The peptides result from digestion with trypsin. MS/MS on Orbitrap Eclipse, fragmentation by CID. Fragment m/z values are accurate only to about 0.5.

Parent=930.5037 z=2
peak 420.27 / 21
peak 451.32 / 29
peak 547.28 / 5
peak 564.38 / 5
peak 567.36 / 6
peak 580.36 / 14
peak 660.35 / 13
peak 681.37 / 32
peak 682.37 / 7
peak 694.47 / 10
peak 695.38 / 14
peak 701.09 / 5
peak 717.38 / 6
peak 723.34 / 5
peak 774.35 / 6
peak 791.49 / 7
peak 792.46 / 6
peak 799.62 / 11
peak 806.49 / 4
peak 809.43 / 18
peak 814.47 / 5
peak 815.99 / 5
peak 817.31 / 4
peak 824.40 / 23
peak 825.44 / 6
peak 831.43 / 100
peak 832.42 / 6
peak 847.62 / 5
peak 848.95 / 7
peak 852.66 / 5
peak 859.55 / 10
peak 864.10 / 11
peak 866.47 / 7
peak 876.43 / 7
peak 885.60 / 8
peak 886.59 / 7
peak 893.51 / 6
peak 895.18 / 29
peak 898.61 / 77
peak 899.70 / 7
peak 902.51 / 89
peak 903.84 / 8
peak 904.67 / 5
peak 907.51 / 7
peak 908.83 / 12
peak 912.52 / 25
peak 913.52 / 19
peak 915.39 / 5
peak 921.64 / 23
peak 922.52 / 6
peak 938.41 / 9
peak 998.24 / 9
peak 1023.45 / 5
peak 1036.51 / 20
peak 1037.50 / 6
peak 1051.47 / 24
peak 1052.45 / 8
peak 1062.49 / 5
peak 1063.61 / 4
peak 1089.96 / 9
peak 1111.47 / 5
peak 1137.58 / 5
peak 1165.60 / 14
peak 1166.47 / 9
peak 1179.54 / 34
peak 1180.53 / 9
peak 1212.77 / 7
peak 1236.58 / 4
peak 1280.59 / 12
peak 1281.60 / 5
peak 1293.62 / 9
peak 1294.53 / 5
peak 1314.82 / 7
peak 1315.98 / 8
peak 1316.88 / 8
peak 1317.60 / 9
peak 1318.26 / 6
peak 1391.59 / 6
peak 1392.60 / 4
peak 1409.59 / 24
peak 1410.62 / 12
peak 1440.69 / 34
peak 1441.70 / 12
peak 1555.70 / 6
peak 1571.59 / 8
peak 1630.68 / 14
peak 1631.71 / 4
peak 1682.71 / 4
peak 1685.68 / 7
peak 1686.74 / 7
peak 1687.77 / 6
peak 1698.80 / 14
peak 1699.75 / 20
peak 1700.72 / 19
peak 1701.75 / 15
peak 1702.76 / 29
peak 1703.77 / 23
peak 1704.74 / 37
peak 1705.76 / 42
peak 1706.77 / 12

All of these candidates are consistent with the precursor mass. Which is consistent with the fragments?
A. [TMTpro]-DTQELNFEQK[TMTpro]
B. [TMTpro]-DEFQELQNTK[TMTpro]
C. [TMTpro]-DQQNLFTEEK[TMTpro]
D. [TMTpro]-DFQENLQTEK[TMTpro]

D, i.e. [TMTpro]-DFQENLQTEK[TMTpro].

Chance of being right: 99%
Matched peaks: [(451.32, "y1"), (580.36, "y2"), (681.37, "y3"), (809.43, "y4"), (1036.51, "y6"), (1165.60, "y7"), (1293.62, "y8"), (1440.69, "y9"), (420.27, "b1"), (567.36, "b2"), (695.38, "b3"), (824.40, "b4"), (938.41, "b5"), (1051.47, "b6"), (1179.54, "b7"), (1280.59, "b8"), (1409.59, "b9"), (791.49, "y4-H2O"), (806.49, "b4-H2O"), (1391.59, "b9-H2O"), (921.64, "precursor-H2O++"), (682.37, "y3 M+1"), (825.44, "b4 M+1"), (1037.50, "y6 M+1"), (1052.45, "b6 M+1"), (1166.47, "y7 M+1"), (1180.53, "b7 M+1"), (1281.60, "b8 M+1"), (1294.53, "y8 M+1"), (1410.62, "b9 M+1"), (1441.70, "y9 M+1")]